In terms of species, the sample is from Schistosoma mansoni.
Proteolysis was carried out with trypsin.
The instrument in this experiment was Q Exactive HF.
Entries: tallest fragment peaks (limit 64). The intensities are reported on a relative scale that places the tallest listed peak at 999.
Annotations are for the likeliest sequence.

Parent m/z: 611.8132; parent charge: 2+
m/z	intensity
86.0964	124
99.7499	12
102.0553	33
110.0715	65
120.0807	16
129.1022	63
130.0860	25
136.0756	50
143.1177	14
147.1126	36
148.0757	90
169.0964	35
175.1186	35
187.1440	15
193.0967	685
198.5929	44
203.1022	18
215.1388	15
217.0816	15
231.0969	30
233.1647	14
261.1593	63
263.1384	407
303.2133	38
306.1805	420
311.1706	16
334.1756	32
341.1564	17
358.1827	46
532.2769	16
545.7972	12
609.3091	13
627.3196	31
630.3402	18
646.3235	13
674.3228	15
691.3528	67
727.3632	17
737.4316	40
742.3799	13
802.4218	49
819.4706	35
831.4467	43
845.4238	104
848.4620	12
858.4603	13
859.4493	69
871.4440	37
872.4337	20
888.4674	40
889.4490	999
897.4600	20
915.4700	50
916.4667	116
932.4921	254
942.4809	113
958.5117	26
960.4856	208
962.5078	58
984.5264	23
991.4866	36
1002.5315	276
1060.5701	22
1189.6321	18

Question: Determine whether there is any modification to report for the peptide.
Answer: Yes, it has carbamidomethylation on the N-terminus.

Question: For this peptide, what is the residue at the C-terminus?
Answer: Phenylalanine (F).

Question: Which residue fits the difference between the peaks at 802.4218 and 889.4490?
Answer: They sit 87.0272 apart, and that matches serine (S) (residue mass 87.0320).

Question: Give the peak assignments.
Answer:
m/z 86.10: L/I immonium
m/z 120.08: F immonium
m/z 136.08: Y immonium
m/z 148.08: y1-H2O
m/z 169.10: int. PA
m/z 193.10: a1
m/z 263.14: y2
m/z 306.18: a2
m/z 334.18: b2
m/z 358.18: int. SNR
m/z 532.28: y5
m/z 674.32: b5-NH3
m/z 691.35: b5
m/z 802.42: y7
m/z 831.45: a7
m/z 859.45: b7
m/z 871.44: y8-H2O
m/z 872.43: y8-NH3
m/z 889.45: y8
m/z 932.49: a8
m/z 942.48: b8-H2O
m/z 960.49: b8
m/z 984.53: y9-H2O
m/z 1002.53: y9

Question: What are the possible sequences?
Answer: (cam)-YLSNRPATPF (prob. 85%); else something unlisted (prob. 15%)

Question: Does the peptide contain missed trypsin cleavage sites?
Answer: Zero missed sites.

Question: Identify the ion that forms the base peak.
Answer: Peak m/z 889.4490 -> y8: the last 8 residues (SNRPATPF), charge 1+.

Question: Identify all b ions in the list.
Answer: b2, b5, b7 and b8.

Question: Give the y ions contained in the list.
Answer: y2, y5, y7, y8 and y9.